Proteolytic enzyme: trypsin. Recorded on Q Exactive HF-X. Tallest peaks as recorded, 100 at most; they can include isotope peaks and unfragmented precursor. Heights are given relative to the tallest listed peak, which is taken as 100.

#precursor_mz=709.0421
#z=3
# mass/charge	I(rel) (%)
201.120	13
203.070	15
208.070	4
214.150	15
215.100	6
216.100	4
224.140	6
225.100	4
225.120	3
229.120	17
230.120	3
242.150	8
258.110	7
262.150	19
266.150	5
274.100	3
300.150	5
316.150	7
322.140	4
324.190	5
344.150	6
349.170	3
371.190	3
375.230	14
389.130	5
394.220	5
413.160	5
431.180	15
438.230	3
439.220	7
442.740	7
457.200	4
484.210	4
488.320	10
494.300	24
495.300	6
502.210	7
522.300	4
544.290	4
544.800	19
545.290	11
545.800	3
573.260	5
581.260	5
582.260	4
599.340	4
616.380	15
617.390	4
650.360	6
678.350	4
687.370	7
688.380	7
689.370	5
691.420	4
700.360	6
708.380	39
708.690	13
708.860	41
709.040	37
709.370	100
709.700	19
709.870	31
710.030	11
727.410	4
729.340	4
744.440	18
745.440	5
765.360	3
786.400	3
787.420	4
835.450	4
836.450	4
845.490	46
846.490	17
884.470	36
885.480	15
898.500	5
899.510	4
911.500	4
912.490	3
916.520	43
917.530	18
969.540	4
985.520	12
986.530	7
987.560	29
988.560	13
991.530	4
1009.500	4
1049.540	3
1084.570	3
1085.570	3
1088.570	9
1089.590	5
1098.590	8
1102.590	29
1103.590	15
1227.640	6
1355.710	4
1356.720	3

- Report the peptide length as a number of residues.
  Its length is 19 residues.

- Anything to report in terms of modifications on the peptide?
  No, there is none to report.

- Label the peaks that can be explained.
  y(4) (522.300) | y(5) (650.360) | y(6) (787.420) | y(6)^2+ (394.220) | y(7) (884.470) | y(7)^2+ (442.740) | y(8) (985.520) | y(9) (1098.590) | y(10) (1227.640) | y(12) (1355.710) | y(12)^2+ (678.350) | y(15)^2+ (835.450) | b(2) (242.150) | b(2)-18 (224.140) | b(2)-17 (225.120) | b(3)-17 (324.190) | b(4)-18 (438.230) | b(4)-17 (439.220) | b(10)-18 (1009.500) | prec^3+ (709.040) | y(7) 13C (885.480) | y(8) 13C (986.530) | y(12) 13C (1356.720)

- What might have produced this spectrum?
  1. QLVDVNTGAELTPHQTFVR (confidence 99%)